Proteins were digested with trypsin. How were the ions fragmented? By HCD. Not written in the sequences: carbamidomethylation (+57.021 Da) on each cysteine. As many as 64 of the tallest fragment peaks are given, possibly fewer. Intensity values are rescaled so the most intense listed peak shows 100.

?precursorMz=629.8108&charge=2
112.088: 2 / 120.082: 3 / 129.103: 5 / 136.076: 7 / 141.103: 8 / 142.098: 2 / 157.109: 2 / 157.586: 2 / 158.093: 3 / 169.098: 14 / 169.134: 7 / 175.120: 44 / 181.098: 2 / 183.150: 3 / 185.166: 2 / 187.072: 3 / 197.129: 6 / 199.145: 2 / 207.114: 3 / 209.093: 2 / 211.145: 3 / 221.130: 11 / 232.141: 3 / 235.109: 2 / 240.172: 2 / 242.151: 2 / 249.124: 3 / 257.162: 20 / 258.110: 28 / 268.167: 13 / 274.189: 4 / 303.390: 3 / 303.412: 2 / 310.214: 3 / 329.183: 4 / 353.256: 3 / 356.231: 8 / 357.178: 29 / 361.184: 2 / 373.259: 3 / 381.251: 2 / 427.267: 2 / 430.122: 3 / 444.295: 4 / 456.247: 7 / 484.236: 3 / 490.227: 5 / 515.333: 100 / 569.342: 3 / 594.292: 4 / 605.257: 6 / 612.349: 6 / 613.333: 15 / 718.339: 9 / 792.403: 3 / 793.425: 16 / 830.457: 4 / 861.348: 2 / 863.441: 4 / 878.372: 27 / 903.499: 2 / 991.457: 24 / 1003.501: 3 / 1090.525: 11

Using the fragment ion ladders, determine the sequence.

The precursor m/z of 629.8108 at charge 2+ translates to a neutral mass of 1257.607 Da.

y series, read from the C-terminus, starting from water plus a proton (19.018):
y1 175.120: +156.102 = R
y2 232.141: +57.021 = G
y3 361.184: +129.043 = E
y4 490.227: +129.043 = E
y5 605.257: +115.030 = D
y6 718.339: +113.082 = L/I
y7 878.372: +160.033 = C(+57.02)
y8 991.457: +113.085 = L/I
y9 1090.525: +99.068 = V
From the final y ion to the whole peptide (MH+): 168.09 = a gap, perhaps A + P

b series, N-terminal residue first, counted from a proton (1.007):
b2 169.098: +168.091 = a gap, perhaps A + P
b3 268.167: +99.069 = V
b4 381.251: +113.084 = L/I

The steps fix (168.091 Da)VLCLDEEGR, where a mass stands for residues that they leave open. Read L as L or I.

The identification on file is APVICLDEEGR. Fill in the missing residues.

AP weighs 168.090, for the gap of 168.091.
Its calculated mass is 1257.602 Da, and the precursor gives 1257.607.

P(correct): 99%
Fragment assignments: 112.088 (R-NH3 immonium), 141.103 (a2), 157.109 (y1-H2O), 158.093 (y1-NH3), 169.098 (b2), 175.120 (y1), 232.141 (y2), 240.172 (a3), 268.167 (b3), 310.214 (int PVI), 353.256 (a4), 361.184 (y3), 381.251 (b4), 490.227 (y4), 594.292 (y10++), 605.257 (y5), 718.339 (y6), 861.348 (y7-NH3), 878.372 (y7), 991.457 (y8), 1090.525 (y9)